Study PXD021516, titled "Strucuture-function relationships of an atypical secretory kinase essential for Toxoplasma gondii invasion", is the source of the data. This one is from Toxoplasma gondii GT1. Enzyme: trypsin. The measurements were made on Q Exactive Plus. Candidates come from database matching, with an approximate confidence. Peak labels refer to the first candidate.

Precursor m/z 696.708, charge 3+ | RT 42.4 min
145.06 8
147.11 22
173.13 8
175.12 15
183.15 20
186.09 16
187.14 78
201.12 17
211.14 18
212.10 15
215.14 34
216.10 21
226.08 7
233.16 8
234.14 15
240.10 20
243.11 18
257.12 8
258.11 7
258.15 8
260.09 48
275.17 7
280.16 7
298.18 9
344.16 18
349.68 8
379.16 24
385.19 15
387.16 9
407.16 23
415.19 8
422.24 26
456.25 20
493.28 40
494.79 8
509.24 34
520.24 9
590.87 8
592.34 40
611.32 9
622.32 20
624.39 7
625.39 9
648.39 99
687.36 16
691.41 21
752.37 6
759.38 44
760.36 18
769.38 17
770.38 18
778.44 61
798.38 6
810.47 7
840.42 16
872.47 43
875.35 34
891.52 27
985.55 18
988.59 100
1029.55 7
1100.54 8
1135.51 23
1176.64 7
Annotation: y1 at 147.11; y2 at 275.17; y3 at 422.24; y4 at 493.28; y5 at 592.34; y6 at 691.41; y7 at 778.44; y8 at 891.52; y9 at 988.59; y9(2+) at 494.79; b2 at 215.14; b11 at 1100.54; y2-17 at 258.15; b6-18 at 611.32; b8-18 at 769.38; b8-17 at 770.38; b9-18 at 840.42; a2 at 187.14; internal-AAN at 257.12; internal-PLS-18 at 280.16; internal-PLS at 298.18; internal-SQQ at 344.16; internal-SQQA at 415.19
Interpretation: TLSQQASAANQPLSVVAFQK (confidence 99%)
Modifications: none
Formula: C91H150N26O30
Monoisotopic mass: 2087.1011 Da
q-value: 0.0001
Source protein: Importin-beta N-terminal domain-containing protein (TGGT1_223540, S7UWB9)
Residues: 461-480
Taxon: Toxoplasma gondii
Order not shown by the fragments: T1-L2, S3-Q11